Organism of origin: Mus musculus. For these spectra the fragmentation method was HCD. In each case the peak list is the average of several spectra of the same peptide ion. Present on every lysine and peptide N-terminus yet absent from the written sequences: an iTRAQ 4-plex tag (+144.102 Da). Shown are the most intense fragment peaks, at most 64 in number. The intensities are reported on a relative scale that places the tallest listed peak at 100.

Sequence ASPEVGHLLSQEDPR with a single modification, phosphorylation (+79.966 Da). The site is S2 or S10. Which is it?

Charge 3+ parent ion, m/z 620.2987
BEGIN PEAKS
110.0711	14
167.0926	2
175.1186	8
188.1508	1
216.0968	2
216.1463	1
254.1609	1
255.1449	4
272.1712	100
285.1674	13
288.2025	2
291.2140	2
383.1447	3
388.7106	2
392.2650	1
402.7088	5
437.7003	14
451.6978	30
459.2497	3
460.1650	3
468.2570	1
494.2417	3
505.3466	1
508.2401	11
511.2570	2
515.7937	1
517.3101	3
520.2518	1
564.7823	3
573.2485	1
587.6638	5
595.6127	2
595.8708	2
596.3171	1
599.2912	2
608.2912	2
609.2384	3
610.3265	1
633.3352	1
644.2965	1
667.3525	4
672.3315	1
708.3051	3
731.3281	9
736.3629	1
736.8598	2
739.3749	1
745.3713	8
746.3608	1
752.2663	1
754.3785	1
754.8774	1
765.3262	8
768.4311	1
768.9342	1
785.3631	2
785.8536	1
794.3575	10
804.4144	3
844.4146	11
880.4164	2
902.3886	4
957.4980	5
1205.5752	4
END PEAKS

There is a fit between b7(2+) at 451.6978, b8(2+) at 508.2401 and y7 at 844.4146 and S2, and none between b7(2+) at 451.6978, b8(2+) at 508.2401 and y7 at 844.4146 and S10. S2 is the modified position, so the peptide reads AS(ph)PEVGHLLSQEDPR.

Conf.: 0.99
Ions assigned: 110.07 = imm(H), 175.12 = y1, 188.15 = a1, 216.10 = int(SQ), 216.15 = b1, 254.16 = y2-H2O, 255.14 = y2-NH3, 272.17 = y2, 285.17 = b2-H3PO4, 383.14 = b2, 402.71 = b7-H3PO4(2+), 451.70 = b7(2+), 459.25 = b8-H3PO4(2+), 460.17 = int(SQED), 508.24 = b8(2+), 511.26 = b4-H3PO4, 515.79 = b9-H3PO4(2+), 520.25 = int(PEVGH), 564.78 = b9(2+), 599.29 = b10-H2O(2+), 608.29 = b10(2+), 609.24 = b4, 610.33 = b5-H3PO4, 633.34 = int(PEVGHL), 644.30 = y5, 667.35 = b6-H3PO4, 672.33 = b11(2+), 708.31 = b5, 731.33 = y6, 745.37 = b13-H3PO4(2+), 765.33 = b6, 785.36 = b13-H2O(2+), 785.85 = b13-NH3(2+), 794.36 = b13(2+), 804.41 = b7-H3PO4, 844.41 = y7, 902.39 = b7, 957.50 = y8